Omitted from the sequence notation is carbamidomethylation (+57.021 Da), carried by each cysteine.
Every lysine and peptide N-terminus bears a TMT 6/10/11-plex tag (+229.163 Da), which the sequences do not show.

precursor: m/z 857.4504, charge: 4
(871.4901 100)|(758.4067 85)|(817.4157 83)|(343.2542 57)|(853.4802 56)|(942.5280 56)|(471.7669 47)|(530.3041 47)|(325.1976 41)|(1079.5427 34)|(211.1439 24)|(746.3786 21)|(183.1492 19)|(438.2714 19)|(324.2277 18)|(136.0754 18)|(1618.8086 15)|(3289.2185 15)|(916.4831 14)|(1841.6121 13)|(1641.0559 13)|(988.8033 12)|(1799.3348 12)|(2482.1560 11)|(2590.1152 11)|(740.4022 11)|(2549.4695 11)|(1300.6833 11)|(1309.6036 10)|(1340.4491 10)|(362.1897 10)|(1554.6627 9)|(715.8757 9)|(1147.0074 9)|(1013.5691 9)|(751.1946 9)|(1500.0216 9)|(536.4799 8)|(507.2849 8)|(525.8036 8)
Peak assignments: 530.3041 -> y5, 746.3786 -> y7 +SE, 817.4157 -> y8 +A, 916.4831 -> y9 +V, 1079.5427 -> y10 +Y, 1309.6036 -> y12 +DD, 1618.8086 -> y15 +PLV, 343.2542 -> b1 +L, 758.4067 -> b5, 871.4901 -> b6 +L, 942.5280 -> b7 +A, 1013.5691 -> b8 +A, 1300.6833 -> b11 +SEA, 740.4022 -> b5-H2O, 853.4802 -> b6-H2O, 183.1492 -> int PL-CO, 211.1439 -> int PL, 324.2277 -> int PLL, 438.2714 -> int PLLN, 136.0754 -> Imm-Y
Peptide call: LPGCTLAASEAAPLLNPLVDDYVASEGAVQR 0.90
Formula: C147[13C]4H245N38[15N]O49S
Calculated mass: 3425.7704 Da
Precursor mass error: +0.6 ppm
Share of listed intensity explained: 72%
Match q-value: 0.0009
Protein's organism: Homo sapiens
Precursor neutral mass: 3425.772 Da
Residues whose order the peaks leave open: P2-T5, S9-A11, A12-N16, P17-V19, S25-E26, G27-R31

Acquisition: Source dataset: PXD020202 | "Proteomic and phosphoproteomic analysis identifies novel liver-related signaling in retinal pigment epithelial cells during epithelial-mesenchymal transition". Organism of origin: Homo sapiens. Recorded for this sample: strain: hiPSC-derived retinal pigment epithelium (from IMR-90 fibroblast iPSCs); material: cells. The digesting enzyme was trypsin. Tandem mass spectra were obtained on Q Exactive. Fragments with a clear isotope pattern were recalculated as singly charged ions.